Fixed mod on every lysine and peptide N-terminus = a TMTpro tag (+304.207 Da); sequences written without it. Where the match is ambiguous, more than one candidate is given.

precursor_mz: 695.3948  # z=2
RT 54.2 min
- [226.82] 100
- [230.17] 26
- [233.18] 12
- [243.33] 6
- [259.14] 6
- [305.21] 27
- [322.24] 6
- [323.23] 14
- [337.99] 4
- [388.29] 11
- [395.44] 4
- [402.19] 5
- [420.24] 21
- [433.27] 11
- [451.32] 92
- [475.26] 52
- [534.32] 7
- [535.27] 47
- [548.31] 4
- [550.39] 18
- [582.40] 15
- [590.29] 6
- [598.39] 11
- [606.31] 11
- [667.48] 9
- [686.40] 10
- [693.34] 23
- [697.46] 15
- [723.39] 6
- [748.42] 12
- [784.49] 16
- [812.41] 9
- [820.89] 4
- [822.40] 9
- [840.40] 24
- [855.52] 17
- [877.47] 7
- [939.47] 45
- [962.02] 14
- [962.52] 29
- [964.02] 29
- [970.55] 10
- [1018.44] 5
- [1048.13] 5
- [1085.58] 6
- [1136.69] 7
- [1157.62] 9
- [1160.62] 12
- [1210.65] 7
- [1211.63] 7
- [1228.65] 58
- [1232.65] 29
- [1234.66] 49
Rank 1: DDASFVK
Chance of being right: 0.99
Other contenders: nothing close
PTMs: only the fixed ones
Precursor mass error: -3.3 ppm
Bond coverage: 6 of 6
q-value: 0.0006
Neutral mass: 1388.775 Da
Annotation:
- [226.82] 100 [unknown]
- [230.17] 26 [unknown]
- [233.18] 12 [unknown]
- [243.33] 6 [unknown]
- [259.14] 6 [unknown]
- [305.21] 27 [cleaved tag]
- [322.24] 6 [unknown]
- [323.23] 14 [unknown]
- [337.99] 4 [unknown]
- [388.29] 11 [unknown]
- [395.44] 4 [unknown]
- [402.19] 5 [unknown]
- [420.24] 21 [b1]
- [433.27] 11 [unknown]
- [451.32] 92 [y1]
- [475.26] 52 [unknown]
- [534.32] 7 [unknown]
- [535.27] 47 [b2]
- [548.31] 4 [unknown]
- [550.39] 18 [y2]
- [582.40] 15 [unknown]
- [590.29] 6 [unknown]
- [598.39] 11 [unknown]
- [606.31] 11 [b3]
- [667.48] 9 [unknown]
- [686.40] 10 [p-H2O++]
- [693.34] 23 [b4]
- [697.46] 15 [y3]
- [723.39] 6 [unknown]
- [748.42] 12 [unknown]
- [784.49] 16 [y4]
- [812.41] 9 [a5]
- [820.89] 4 [unknown]
- [822.40] 9 [b5-H2O]
- [840.40] 24 [b5]
- [855.52] 17 [y5]
- [877.47] 7 [unknown]
- [939.47] 45 [b6]
- [962.02] 14 [unknown]
- [962.52] 29 [unknown]
- [964.02] 29 [unknown]
- [970.55] 10 [y6]
- [1018.44] 5 [unknown]
- [1048.13] 5 [unknown]
- [1085.58] 6 [unknown]
- [1136.69] 7 [unknown]
- [1157.62] 9 [unknown]
- [1160.62] 12 [unknown]
- [1210.65] 7 [unknown]
- [1211.63] 7 [unknown]
- [1228.65] 58 [unknown]
- [1232.65] 29 [unknown]
- [1234.66] 49 [unknown]

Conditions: Proteins were subjected to digestion with trypsin. Which instrument? Orbitrap Fusion Lumos.